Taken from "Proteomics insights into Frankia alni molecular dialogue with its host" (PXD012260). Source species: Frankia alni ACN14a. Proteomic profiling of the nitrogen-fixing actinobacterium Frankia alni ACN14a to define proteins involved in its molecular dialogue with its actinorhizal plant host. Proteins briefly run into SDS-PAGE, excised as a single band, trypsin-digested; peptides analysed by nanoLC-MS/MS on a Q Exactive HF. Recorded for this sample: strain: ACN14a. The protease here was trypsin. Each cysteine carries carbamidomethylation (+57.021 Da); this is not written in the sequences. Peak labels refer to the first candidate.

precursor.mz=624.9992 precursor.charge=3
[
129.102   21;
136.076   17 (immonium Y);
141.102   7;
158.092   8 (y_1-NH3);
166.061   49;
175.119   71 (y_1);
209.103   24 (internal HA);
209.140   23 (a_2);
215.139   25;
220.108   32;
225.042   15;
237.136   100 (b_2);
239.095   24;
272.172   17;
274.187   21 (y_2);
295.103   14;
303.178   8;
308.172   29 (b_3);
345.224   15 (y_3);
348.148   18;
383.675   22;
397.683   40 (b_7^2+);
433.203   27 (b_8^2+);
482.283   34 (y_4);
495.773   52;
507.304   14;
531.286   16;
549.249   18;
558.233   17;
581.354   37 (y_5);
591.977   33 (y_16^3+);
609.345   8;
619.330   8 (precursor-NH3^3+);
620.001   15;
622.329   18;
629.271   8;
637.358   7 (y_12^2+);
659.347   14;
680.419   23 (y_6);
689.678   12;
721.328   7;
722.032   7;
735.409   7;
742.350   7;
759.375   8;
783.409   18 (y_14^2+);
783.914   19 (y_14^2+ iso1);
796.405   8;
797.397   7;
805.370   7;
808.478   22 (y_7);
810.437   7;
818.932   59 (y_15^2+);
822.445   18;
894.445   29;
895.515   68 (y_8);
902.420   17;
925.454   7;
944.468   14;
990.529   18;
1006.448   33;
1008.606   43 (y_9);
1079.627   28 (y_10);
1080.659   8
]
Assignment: VHAYEGHALSQVVHAVR
Chance of being right: 0.99
Lower-ranked matches: none
Modified residues: none
Precursor mass error: +0.2 ppm
Cleavages seen: 14 of 16
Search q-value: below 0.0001
Source protein: Purine nucleoside phosphorylase (deoD, Q0RRF7)
Position in protein: 91-107
Taxon: Frankia alni